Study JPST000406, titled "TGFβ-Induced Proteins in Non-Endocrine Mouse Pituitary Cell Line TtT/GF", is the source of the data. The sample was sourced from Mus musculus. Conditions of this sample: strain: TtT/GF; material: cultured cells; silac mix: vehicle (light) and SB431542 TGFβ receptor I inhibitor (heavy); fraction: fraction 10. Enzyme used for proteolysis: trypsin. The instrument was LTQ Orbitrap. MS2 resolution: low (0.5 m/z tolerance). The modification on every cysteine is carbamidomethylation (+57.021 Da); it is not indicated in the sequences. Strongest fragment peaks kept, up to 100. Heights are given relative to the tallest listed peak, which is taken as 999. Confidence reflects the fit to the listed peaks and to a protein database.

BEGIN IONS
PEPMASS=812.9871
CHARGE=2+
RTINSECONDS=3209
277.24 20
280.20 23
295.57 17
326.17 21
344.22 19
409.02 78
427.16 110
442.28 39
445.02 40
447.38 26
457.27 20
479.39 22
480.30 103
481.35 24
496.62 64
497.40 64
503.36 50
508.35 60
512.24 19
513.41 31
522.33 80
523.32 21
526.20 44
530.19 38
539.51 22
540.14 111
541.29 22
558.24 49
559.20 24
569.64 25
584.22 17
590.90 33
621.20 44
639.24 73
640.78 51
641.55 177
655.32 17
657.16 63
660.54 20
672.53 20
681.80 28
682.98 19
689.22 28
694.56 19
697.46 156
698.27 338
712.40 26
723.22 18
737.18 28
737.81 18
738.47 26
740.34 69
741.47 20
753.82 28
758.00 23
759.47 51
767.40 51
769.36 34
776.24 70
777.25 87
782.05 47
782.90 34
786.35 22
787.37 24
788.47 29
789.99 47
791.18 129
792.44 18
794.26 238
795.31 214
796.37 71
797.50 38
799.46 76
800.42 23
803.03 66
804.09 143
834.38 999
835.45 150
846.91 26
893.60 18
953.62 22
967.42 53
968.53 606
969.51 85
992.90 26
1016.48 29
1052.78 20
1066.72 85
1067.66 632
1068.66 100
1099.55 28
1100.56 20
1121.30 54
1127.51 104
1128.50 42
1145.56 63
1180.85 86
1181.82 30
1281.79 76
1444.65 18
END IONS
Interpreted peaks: 480.30 y4, 834.38 y7, 968.53 y8, 1067.66 y9, 1180.85 y10, 1281.79 y11, 641.55 y11^2, 698.27 y12^2, 558.24 b5, 1145.56 b10, 326.17 b3-H2O, 427.16 b4-H2O, 540.14 b5-H2O, 1127.51 b10-H2O, 804.09 parent-H2O^2, 481.35 y4 13C, 559.20 b5 13C, 835.45 y7 13C, 969.51 y8 13C, 1068.66 y9 13C, 1128.50 b10-H2O 13C, 1181.82 y10 13C
Leading candidate: TEITIVK(+6)PQESVLR(+6)
Confidence: near certain
Other contenders: none
Modifications: a heavy SILAC label on K7 and a heavy SILAC label on R14 | Formula: C59[13C]12H125N19O23 | Theoretical neutral mass: 1623.9598 Da | Backbone bonds with an ion: 7 of 13 | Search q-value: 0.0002 | From protein: Septin-9 (Septin9, Q80UG5) | Protein positions: 151-164 | Organism: Mus musculus | Residues the ladder does not order: T1-E2, P8-E10, S11-R14